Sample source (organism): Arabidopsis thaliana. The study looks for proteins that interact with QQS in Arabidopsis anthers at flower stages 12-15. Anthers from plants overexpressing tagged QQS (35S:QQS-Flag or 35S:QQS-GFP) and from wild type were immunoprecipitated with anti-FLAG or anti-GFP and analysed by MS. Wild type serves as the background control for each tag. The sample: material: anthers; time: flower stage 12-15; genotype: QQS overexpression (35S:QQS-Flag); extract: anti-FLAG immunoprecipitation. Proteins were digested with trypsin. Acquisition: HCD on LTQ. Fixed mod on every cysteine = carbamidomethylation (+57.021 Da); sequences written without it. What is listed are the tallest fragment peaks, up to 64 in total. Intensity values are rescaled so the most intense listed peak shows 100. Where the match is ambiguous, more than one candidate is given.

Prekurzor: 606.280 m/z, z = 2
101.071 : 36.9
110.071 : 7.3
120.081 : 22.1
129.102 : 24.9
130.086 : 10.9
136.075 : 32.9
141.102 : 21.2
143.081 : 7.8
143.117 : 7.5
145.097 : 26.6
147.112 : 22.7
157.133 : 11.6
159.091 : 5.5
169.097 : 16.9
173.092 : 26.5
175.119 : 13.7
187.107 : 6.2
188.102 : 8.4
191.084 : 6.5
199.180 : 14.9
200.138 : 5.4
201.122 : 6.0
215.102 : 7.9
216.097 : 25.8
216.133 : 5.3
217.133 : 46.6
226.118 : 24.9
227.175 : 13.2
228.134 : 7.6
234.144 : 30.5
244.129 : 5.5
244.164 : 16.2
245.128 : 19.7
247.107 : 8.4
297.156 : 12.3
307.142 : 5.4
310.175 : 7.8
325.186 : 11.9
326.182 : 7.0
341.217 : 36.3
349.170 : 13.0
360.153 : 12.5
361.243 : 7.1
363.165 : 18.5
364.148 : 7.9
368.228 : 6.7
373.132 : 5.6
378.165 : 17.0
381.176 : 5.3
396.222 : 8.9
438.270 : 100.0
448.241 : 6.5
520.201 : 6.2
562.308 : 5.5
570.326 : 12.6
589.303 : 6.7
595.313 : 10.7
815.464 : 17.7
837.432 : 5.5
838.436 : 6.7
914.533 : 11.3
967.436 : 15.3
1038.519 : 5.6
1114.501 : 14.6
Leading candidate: PFDEQFVDSK
How sure: confident
Chemical formula: C55H78N12O19
Calculated mass: 1210.5506 Da
Intensity explained: 32%
Backbone bonds with an ion: 8 of 9
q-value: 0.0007
Neutral mass: 1210.545 Da
Order not shown by the fragments: E4-Q5
What each peak is: 147.112 (y1 +K), 234.144 (y2 +S), 349.170 (y3 +D), 448.241 (y4 +V), 595.313 (y5 +F), 967.436 (y8 +DEQ), 1114.501 (y9 +F), 245.128 (b2 +PF), 360.153 (b3 +D), 129.102 (y1-H2O), 130.086 (y1-NH3), 216.133 (y2-H2O), 217.133 (a2), 373.132 (int DEQ), 520.201 (int FDEQ), 101.071 (imm. Q), 120.081 (imm. F)